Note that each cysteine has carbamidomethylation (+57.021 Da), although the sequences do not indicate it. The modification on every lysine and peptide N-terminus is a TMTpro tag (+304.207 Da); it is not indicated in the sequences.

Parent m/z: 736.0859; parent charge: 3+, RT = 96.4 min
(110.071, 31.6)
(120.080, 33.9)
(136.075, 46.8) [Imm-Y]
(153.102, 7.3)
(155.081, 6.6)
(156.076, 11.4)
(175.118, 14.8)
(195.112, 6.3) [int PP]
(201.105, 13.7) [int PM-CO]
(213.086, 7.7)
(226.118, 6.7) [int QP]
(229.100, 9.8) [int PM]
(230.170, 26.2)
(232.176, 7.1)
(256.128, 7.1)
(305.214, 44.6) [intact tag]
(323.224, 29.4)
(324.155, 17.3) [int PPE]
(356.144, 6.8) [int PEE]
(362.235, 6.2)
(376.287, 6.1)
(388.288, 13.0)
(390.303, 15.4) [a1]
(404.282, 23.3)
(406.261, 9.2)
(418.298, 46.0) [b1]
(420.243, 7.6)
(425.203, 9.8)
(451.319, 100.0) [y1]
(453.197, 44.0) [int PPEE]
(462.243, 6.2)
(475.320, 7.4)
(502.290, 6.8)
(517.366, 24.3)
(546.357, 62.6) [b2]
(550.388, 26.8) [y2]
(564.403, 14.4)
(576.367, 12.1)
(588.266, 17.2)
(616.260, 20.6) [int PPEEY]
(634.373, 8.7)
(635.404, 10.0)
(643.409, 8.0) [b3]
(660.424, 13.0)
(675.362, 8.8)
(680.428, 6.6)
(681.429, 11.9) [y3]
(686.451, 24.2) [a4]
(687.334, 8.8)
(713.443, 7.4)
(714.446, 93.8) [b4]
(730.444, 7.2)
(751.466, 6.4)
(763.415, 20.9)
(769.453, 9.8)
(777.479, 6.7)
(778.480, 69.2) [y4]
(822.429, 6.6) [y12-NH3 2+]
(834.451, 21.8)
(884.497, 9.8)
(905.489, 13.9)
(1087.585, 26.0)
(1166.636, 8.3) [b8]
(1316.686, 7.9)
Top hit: IQPAPPEEYVPMVK
Assignment confidence: 99%
Modifications: only the fixed ones; Calculated monoisotopic mass: 2205.2365 Da; Error: -0.3 ppm; Matched intensity: 56%; Protein: Focal adhesion kinase 1 (Ptk2, P34152); Protein's organism: Mus musculus

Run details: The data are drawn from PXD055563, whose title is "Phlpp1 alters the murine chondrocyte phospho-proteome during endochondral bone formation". The biological source of the sample is Mus musculus. Sample details: material: chondrocytes; extract: total protein (unenriched); fraction: 05. Protease for the digest: trypsin. Instrument for these spectra: Orbitrap Fusion Lumos.